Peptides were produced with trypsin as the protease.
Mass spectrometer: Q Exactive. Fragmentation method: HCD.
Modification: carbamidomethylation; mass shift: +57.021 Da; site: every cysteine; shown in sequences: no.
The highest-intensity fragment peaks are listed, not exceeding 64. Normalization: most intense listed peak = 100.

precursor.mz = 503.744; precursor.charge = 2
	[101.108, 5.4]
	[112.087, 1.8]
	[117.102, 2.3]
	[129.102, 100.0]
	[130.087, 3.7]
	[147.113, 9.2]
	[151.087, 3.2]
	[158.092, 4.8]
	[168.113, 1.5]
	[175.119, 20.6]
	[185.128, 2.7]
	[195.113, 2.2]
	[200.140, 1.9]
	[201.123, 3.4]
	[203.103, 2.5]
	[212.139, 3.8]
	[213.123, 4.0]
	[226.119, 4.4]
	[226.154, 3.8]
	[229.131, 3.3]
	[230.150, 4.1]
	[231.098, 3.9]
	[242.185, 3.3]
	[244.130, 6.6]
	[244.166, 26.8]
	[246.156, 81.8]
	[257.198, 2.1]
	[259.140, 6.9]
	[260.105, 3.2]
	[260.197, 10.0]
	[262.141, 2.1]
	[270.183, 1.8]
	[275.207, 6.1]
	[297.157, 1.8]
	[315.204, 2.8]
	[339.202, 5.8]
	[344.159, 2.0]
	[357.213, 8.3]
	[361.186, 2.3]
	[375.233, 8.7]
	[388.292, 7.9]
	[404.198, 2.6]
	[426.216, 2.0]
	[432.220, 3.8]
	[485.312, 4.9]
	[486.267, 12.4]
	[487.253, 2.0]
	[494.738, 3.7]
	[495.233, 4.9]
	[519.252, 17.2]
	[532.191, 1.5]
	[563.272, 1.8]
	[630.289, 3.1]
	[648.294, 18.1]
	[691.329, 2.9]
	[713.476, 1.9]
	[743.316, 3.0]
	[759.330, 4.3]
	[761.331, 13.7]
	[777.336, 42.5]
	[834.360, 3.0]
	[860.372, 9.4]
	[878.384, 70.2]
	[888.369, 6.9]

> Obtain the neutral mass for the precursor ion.
Using (m/z − 1.00728) × 2, the mass is 1005.473 Da.

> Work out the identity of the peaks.
175.12 → y(1) +R
246.16 → y(2) +A
361.19 → y(3) +D
432.22 → y(4) +A
519.25 → y(5) +S
648.29 → y(6) +E
777.34 → y(7) +E
878.38 → y(8) +T
230.15 → b(2) +KT
761.33 → b(7)
158.09 → y(1)-NH3
229.13 → y(2)-NH3
344.16 → y(3)-NH3
630.29 → y(6)-H2O
759.33 → y(7)-H2O
860.37 → y(8)-H2O
212.14 → b(2)-H2O
213.12 → b(2)-NH3
743.32 → b(7)-H2O
101.11 → a(1)
494.74 → precursor-H2O^2+
495.23 → precursor-NH3^2+
203.10 → int(TE-CO)
231.10 → int(TE)
112.09 → immonium R-NH3

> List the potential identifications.
- KTEESADAR (confidence 0.99)

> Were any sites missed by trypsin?
It contains 1, located after K1.

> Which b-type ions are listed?
b2 and b7.

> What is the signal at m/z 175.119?
The peak at m/z 175.119 is y(1): the last residue (R), charge 1+.

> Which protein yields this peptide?
Laminin subunit beta-1 (LAMB1, P07942), residues 1708 to 1716.